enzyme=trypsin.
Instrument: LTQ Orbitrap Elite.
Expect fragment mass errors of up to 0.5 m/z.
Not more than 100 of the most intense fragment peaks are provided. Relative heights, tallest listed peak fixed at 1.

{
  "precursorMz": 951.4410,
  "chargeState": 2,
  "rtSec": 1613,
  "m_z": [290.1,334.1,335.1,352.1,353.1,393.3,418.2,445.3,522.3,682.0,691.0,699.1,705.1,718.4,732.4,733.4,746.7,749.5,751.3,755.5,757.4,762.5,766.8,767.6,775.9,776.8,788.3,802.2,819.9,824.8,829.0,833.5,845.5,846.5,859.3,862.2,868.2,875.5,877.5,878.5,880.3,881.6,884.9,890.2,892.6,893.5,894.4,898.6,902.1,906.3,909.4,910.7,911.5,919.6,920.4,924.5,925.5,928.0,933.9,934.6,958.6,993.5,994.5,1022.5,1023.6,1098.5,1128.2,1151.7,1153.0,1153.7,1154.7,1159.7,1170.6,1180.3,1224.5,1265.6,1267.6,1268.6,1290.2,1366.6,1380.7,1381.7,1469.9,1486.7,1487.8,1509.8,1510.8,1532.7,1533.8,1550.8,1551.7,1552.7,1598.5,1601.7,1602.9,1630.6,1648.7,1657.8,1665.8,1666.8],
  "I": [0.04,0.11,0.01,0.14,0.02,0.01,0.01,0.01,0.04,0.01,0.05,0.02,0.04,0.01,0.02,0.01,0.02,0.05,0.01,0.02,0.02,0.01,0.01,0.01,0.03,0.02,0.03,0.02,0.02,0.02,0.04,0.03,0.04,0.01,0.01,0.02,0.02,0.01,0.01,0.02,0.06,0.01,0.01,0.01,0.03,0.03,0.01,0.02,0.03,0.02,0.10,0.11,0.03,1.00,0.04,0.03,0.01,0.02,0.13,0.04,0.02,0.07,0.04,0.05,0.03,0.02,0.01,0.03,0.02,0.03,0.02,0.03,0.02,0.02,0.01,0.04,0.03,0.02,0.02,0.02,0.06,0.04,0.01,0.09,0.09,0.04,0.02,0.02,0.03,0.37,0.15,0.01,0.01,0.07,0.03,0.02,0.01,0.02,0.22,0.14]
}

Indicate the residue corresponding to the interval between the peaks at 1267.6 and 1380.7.
Taking the difference yields 113.1, in agreement with leucine or isoleucine (L/I), residue mass 113.1.

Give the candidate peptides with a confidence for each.
HVDPSTNEIC[+57.0215]NIEM[+15.9949]VK, probability 0.99

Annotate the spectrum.
b_3-H2O 334.1, b_3 352.1, b_3 13C 353.1, y_4 522.3, y_6 749.5, y_13^2+ 775.9, y_14^2+ 833.5, b_8 880.3, y_7 909.4, b_9 993.5, b_9 13C 994.5, y_8 1022.5, y_8 13C 1023.6, y_9 1151.7, y_10 1265.6, b_11 1267.6, b_11 13C 1268.6, y_11 1366.6, b_12 1380.7, b_12 13C 1381.7, b_13 1509.8, b_13 13C 1510.8, y_13-NH3 1533.8, y_13 1550.8, y_13 13C 1551.7, y_14 1665.8, y_14 13C 1666.8

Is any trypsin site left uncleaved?
No, none.

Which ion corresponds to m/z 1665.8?
Identity of m/z 1665.8: y_14 - the last 14 residues (DPSTNEICNIEMVK), charge 1+.

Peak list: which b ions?
b3, b8, b9, b11, b12 and b13.